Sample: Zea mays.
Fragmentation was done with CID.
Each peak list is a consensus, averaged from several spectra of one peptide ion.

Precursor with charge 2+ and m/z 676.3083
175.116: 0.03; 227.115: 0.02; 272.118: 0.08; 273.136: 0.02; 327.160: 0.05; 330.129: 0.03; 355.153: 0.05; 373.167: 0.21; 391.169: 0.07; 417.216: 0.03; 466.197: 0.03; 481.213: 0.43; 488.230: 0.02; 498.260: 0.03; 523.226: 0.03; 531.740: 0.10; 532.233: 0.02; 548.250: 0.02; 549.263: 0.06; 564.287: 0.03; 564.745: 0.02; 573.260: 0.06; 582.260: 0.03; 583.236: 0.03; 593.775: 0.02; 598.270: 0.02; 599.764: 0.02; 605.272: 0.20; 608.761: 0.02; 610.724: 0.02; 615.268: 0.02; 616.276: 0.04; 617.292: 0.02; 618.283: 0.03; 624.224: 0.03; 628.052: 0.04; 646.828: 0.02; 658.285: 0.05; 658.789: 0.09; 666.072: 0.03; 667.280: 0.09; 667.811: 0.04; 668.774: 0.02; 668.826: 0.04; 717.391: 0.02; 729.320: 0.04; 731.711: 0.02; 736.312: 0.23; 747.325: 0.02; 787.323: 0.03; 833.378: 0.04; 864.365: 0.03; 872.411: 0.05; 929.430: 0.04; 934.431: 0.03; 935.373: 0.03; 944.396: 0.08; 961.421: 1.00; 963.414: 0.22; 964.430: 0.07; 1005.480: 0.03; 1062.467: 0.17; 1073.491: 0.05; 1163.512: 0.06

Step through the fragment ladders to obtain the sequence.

With m/z 676.3083 and charge 2+, the precursor has a neutral mass of 1350.602 Da.

Here is the y series, read from the C-terminus and starting from water plus a proton (19.018):
y1 175.116: +156.098 = R
y3 417.216: +242.100 = a gap (could be N + Q, in either order)
y4 548.250: +131.034 = M
y5 605.272: +57.022 = G
y6 736.312: +131.040 = M
y7 864.365: +128.053 = Q
y8 961.421: +97.056 = P
y9 1062.467: +101.046 = T
y10 1163.512: +101.045 = T
Going from the last y ion to the whole peptide (MH+): 188.10 = a gap (could be S + T, in either order)

Take a proton (1.007) as the start and read the b series from the N-terminus:
b? 391.169: +390.162 = a stretch that the mass alone does not identify
b? 488.230: +97.061 = P
b? 616.276: +128.046 = Q
b? 747.325: +131.049 = M
b? 935.373: +188.048 = a gap (could be G + M, in either order)
From the final b ion to the full peptide (MH+, water subtracted): 398.23 = a stretch that the mass alone does not identify

Partial sequence: [gap 188.10]TTPQMGM[gap 242.100]R.

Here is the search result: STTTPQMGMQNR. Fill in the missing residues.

- ST: calculated 188.080, observed 188.10
- QN: calculated 242.102, observed 242.100
Its calculated mass is 1350.602 Da, and the precursor gives 1350.602.

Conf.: 0.99
Ion assignments:
- y8, 961.42
- y8(2+), 481.21
- y6, 736.31
- b4-H2O, 373.17
- y5, 605.27
- y9, 1062.47
- y9(2+), 531.74
- prec-H2O(2+), 667.28
- b3-H2O, 272.12
- y8-NH3, 944.40
- b4, 391.17
- y10-H2O(2+), 573.26
- y10, 1163.51
- int TPQ, 327.16
- b6, 616.28
- b7-H2O, 729.32
- y7, 864.37
- y3, 417.22
- y9-NH3(2+), 523.23
- y10(2+), 582.26
- b8-NH3, 787.32
- b9, 935.37
- y1, 175.12
- y4, 548.25
- b6-H2O, 598.27
- b5, 488.23
- y9(2+) 13C, 532.23
- b7, 747.33